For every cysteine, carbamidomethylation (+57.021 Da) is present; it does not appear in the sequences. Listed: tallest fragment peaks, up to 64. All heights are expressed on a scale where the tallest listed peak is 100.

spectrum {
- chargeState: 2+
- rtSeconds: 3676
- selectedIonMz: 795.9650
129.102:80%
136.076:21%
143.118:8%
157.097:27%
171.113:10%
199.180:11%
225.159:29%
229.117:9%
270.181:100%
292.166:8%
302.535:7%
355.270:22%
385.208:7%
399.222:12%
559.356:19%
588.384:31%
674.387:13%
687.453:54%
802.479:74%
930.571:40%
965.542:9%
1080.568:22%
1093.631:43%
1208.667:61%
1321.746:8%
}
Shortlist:
1) VGLIDYKDVATLRK - very strong
Formula: C72H123N19O21
Calculated monoisotopic mass: 1589.9141 Da
Mass error: +0.9 ppm
Cleavages seen: 8 of 13
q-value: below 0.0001
Peaks accounted for:
129.102,a2
136.076,imm Y
143.118,internal GL-CO
157.097,b2
171.113,internal GL
229.117,internal ID
270.181,b3
292.166,internal YK
399.222,internal GLID
588.384,y5
687.453,y6
802.479,y7
930.571,y8
1093.631,y9
1208.667,y10
1321.746,y11

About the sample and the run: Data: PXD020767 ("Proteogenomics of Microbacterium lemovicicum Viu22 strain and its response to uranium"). Sample from Microbacterium sp. LEw-1055. Experimental condition: strain: Viu22. The peptides come from proteins digested with trypsin. Instrument used: Q Exactive HF.